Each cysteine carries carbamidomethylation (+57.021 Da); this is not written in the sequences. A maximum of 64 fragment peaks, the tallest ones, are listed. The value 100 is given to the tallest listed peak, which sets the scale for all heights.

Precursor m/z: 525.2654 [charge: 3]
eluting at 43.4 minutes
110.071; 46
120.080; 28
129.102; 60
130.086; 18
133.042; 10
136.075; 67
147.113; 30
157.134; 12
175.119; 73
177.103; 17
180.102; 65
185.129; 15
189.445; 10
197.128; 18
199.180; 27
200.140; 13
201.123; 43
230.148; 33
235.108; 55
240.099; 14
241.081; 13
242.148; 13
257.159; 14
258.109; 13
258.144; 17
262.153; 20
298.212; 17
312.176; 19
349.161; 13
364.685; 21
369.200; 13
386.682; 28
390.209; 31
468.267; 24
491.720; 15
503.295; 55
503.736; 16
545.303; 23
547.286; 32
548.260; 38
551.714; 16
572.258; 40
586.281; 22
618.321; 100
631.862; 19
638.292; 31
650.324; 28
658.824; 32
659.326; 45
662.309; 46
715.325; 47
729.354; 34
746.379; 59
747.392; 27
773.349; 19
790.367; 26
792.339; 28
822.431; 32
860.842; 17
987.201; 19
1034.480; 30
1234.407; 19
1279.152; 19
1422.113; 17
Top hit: AKEEQELQDIQSR
P(correct): 99%
Elemental formula: C64H108N20O26
Monoisotopic mass: 1572.7744 Da
Precursor error: +0.0 ppm
Explained intensity: 26%
Bonds covered: 9 of 12
Protein: Neuronal membrane glycoprotein M6-b (Gpm6b, P35803)
Residues: 307-319
Taxon: Mus musculus
Observed mass: 1572.774 Da
Peak labels:
110.071; 46 = ?
120.080; 28 = ?
129.102; 60 = ?
130.086; 18 = ?
133.042; 10 = ?
136.075; 67 = ?
147.113; 30 = ?
157.134; 12 = ?
175.119; 73 = y1
177.103; 17 = ?
180.102; 65 = ?
185.129; 15 = ?
189.445; 10 = ?
197.128; 18 = ?
199.180; 27 = ?
200.140; 13 = b2
201.123; 43 = ?
230.148; 33 = ?
235.108; 55 = ?
240.099; 14 = ?
241.081; 13 = ?
242.148; 13 = ?
257.159; 14 = ?
258.109; 13 = ?
258.144; 17 = ?
262.153; 20 = y2
298.212; 17 = ?
312.176; 19 = ?
349.161; 13 = b6-H2O 2+
364.685; 21 = y6-H2O 2+
369.200; 13 = ?
386.682; 28 = ?
390.209; 31 = y3
468.267; 24 = ?
491.720; 15 = ?
503.295; 55 = y4
503.736; 16 = ?
545.303; 23 = ?
547.286; 32 = ?
548.260; 38 = ?
551.714; 16 = ?
572.258; 40 = ?
586.281; 22 = b5
618.321; 100 = y5
631.862; 19 = ?
638.292; 31 = ?
650.324; 28 = ?
658.824; 32 = ?
659.326; 45 = ?
662.309; 46 = ?
715.325; 47 = b6
729.354; 34 = y6-NH3
746.379; 59 = y6
747.392; 27 = ?
773.349; 19 = ?
790.367; 26 = ?
792.339; 28 = ?
822.431; 32 = ?
860.842; 17 = ?
987.201; 19 = ?
1034.480; 30 = ?
1234.407; 19 = ?
1279.152; 19 = ?
1422.113; 17 = ?

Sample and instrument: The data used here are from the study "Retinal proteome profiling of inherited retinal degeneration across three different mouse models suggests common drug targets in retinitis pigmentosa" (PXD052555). Sample source (organism): Mus musculus. Sample details: material: retina; genotype: Pde6b rd10 homozygous; health: retinitis pigmentosa model; time: postnatal day 38; setting: dark rearing to postnatal day 28, then cyclic light rearing for 9 days; sex: female. Proteins were digested with trypsin. The peptide ions were fragmented by HCD; the mass spectrometer was Q Exactive.